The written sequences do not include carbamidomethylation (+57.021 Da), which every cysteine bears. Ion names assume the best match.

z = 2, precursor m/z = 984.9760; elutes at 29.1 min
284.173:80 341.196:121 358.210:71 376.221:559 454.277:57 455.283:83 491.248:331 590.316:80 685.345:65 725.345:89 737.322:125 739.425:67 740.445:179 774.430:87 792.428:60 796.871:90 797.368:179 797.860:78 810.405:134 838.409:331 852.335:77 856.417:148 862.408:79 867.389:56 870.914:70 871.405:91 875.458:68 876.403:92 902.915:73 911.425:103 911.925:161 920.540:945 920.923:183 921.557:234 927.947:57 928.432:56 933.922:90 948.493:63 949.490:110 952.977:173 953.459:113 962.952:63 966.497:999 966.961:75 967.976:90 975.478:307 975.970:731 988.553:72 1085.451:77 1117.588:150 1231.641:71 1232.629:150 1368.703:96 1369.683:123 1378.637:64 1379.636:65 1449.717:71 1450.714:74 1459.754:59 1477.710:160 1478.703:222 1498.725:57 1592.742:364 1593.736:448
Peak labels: 975.97 (precursor-18^2+), 376.22 (y4), 1593.74 (b13), 491.25 (y5), 1478.70 (b12), 797.37 (b13^2+), 911.93 (b16^2+), 1117.59 (y10), 1232.63 (y11), 737.32 (b6), 1369.68 (y12), 876.40 (b15^2+), 871.41 (y15^2+), 590.32 (y6), 862.41 (y15-18^2+), 852.34 (b7), 1450.71 (a12), 902.92 (b16-18^2+), 988.55 (y9), 358.21 (y4-18), 875.46 (y8), 1379.64 (b11), 685.35 (y12^2+), 1498.73 (y13), 867.39 (b15-18^2+), 928.43 (y16^2+)
Peptide call: LNNEEHN(deam)ELREVDGTAK
Posterior probability: 99%
PTMs: deamidation on N7; Intensity explained: 41%; Bonds covered: 13 of 16; Protein match: Receptor-interacting serine/threonine-protein kinase 1 (RIPK1, Q13546); Measured neutral mass: 1967.937 Da; Order taken from the database: N3-E4, R10-E11, G14-T15

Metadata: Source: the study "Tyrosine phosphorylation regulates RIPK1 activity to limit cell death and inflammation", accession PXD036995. Sample source (organism): Homo sapiens. Sample conditions: strain: HEK293T; material: cells; genotype: overexpression of Flag-tagged human RIPK1; treatment: anti-Flag pull-down of Flag-RIPK1; extract: anti-Flag immunoprecipitate, in-gel tryptic digest. Enzyme: trypsin. Instrument = Orbitrap Fusion; fragmentation = HCD.